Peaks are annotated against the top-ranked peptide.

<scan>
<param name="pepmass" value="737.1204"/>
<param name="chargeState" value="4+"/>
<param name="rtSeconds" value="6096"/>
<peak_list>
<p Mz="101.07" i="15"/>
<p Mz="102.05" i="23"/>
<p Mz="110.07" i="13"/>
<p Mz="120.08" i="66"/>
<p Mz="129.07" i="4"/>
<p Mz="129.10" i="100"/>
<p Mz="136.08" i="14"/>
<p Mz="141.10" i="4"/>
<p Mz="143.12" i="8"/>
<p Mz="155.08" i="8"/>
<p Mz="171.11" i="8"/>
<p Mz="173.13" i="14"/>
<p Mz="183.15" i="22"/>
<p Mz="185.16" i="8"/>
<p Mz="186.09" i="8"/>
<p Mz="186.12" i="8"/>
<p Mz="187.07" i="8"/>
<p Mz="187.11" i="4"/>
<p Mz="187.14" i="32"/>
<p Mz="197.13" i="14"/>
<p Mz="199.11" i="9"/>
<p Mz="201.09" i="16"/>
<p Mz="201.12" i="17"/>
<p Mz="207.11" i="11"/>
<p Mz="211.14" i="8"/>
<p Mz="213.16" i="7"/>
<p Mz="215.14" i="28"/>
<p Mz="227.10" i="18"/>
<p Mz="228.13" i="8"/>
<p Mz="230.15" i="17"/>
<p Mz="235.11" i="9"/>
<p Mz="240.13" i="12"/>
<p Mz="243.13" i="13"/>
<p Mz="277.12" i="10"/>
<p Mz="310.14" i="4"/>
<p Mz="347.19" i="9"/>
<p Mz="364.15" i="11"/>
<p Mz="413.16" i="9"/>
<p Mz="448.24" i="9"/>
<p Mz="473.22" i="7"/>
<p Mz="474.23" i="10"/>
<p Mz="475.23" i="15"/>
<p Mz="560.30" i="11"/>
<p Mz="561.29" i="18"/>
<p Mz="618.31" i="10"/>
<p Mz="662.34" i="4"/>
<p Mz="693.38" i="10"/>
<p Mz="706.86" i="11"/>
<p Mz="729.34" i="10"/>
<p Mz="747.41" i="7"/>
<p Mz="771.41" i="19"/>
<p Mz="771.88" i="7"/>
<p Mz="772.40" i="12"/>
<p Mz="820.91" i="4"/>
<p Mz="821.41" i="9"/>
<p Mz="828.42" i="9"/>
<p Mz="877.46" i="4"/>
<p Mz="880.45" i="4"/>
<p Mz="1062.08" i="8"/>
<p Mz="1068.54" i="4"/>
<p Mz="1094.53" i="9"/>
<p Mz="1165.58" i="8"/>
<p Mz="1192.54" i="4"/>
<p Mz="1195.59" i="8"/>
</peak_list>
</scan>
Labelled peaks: 347.19 [y(3)]; 448.24 [y(4)]; 706.86 [y(14)++]; 820.91 [y(16)++]; 877.46 [y(17)++]; 215.14 [b(2)]; 473.22 [b(4)]; 729.34 [b(7)]; 201.09 [y(2)-H2O]; 1068.54 [y(11)-NH3]; 197.13 [b(2)-H2O]; 187.14 [a(2)]; 364.15 [internal-SFE]; 101.07 [immonium Q]; 102.05 [immonium E]; 120.08 [immonium F]; 821.41 [y(16)++ 13C]
Leading candidate: TLEEGQAVSFEIVEGNRGPQAANVTKEA at M+1 (favoured, 65%); TLEEGQAVSFEIVEGNRGPQAAN(deam)VTKEA (outside chance, 10%)

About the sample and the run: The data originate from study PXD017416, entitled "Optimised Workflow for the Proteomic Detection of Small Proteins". Species of origin: Bacillus subtilis subsp. subtilis str. 168. Recorded for this sample: strain: 168 trp+; material: cells (intracellular proteins); extract: Lys-C digest; method: Q Exactive, HCD. MS/MS fragmentation: HCD.